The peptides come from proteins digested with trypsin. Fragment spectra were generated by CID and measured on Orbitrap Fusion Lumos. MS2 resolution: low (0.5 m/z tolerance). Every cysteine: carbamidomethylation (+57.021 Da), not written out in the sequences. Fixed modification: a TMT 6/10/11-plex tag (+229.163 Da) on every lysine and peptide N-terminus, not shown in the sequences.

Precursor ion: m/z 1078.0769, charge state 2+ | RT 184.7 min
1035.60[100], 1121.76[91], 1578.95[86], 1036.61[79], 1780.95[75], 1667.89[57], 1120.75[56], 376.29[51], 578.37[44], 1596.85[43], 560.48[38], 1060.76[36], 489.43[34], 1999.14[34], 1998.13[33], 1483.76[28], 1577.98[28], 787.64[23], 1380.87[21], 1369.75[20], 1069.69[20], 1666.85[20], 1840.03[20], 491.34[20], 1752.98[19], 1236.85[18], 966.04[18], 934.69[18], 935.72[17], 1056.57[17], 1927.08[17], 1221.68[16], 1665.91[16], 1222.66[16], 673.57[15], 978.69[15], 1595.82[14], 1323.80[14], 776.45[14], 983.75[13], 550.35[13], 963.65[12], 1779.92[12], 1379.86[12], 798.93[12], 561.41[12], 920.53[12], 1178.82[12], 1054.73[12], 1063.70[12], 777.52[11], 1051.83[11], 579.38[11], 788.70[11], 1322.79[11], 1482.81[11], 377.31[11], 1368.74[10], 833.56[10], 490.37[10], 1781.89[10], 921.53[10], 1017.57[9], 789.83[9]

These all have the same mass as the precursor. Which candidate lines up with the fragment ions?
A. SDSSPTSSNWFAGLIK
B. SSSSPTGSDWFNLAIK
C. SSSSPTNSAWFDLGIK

Result: B, SSSSPTGSDWFNLAIK.

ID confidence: 99%
Matched peaks: 489.43: y2 | 560.48: y3 | 673.57: y4 | 787.64: y5 | 934.69: y6 | 1120.75: y7 | 1322.79: y9 | 1379.86: y10 | 1577.98: y12 | 491.34: b3 | 578.37: b4 | 776.45: b6 | 833.56: b7 | 920.53: b8 | 1035.60: b9 | 1221.68: b10 | 1368.74: b11 | 1482.81: b12 | 1595.82: b13 | 1666.85: b14 | 1779.92: b15 | 1017.57: b9-H2O | 550.35: a4 | 376.29: a2 or y1 | 490.37: y2 iso1 | 561.41: y3 iso1 | 579.38: b4 iso1 | 788.70: y5 iso1 | 1036.61: b9 iso1 | 1222.66: b10 iso1